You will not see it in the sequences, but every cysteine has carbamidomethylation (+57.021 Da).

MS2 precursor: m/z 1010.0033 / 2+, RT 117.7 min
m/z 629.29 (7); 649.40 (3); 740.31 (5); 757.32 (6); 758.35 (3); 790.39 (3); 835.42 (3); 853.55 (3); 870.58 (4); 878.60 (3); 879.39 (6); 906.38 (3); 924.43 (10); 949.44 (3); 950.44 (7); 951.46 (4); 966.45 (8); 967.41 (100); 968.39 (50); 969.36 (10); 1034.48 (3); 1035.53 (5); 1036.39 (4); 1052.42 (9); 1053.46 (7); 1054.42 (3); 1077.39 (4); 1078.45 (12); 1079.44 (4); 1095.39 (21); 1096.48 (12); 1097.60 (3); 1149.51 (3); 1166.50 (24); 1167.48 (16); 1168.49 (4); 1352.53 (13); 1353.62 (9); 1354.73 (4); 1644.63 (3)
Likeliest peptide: VYIGSFWAQPLQNTDNR[Label:13C(6)15N(4)] [high]
Modifications: a heavy SILAC label on R17; Formula: C85[13C]6H133N21[15N]4O27; Share of listed intensity explained: 86%; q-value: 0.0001; Protein's organism: Homo sapiens; Precursor neutral mass: 2017.992 Da; Order not shown by the fragments: V1-F6, P10-L11, N13-R17
Fragment ions:
967.41	y8
968.39	y8 isotope
1166.50	y10
1095.39	y9
1167.48	y10 isotope
1352.53	y11
1096.48	y9 isotope
1078.45	y9-NH3
924.43	b8
1353.62	y11 isotope
1052.42	b9
1053.46	b9 isotope
629.29	y5
950.44	y8-NH3
757.32	y6
740.31	y6-NH3
1035.53	b9-NH3
1077.39	y9-H2O
1079.44	y9-NH3 isotope
1036.39	b9-NH3 isotope
951.46	y8-NH3 isotope
649.40	b6-H2O
949.44	y8-H2O
835.42	b7-H2O
906.38	b8-H2O
758.35	y6 isotope
1034.48	b9-H2O

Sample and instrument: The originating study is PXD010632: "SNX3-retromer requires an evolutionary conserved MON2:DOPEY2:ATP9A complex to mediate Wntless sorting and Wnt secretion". The sample analysed here came from Homo sapiens. The sample: strain: RPE-1; material: cell lysate; extract: GFP nanotrap immunoprecipitation; silac channels: GFP (light), GFP-SNX3 (medium), GFP-SNX12 (heavy). Enzyme: trypsin. These are CID spectra acquired on LTQ Orbitrap Velos. Fragment tolerance: 0.5 m/z.